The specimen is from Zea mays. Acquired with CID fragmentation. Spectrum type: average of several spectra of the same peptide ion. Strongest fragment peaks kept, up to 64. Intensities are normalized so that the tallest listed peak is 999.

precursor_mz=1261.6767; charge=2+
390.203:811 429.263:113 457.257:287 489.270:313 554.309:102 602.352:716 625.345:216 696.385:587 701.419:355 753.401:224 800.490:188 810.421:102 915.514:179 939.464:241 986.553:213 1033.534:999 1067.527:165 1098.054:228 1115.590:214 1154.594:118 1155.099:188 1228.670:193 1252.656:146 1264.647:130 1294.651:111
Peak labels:
m/z 1033.534: y21++
m/z 390.203: y4
m/z 602.352: y6
m/z 696.385: b7
m/z 701.419: y7
m/z 489.270: y5
m/z 457.257: b4
m/z 939.464: b10
m/z 1098.054: y22++
m/z 753.401: b8
m/z 625.345: b6
m/z 1115.590: y11
m/z 986.553: y10
m/z 1228.670: y12
m/z 1155.099: y23++ M+1
m/z 800.490: y8
m/z 915.514: y9
m/z 1067.527: b11
m/z 1252.656: parent-H2O++
m/z 1154.594: y23++
m/z 429.263: a4
m/z 1294.651: b13
m/z 554.309: b5
m/z 810.421: b9
Best hit: LTLEPAAGGEQNILEADVVLVSAGR (99%)
Molecular formula: C109H184N30O38
Share of listed intensity explained: 98%
Order not fixed by the main ion series: L1-T2, N12-I13, S22-R25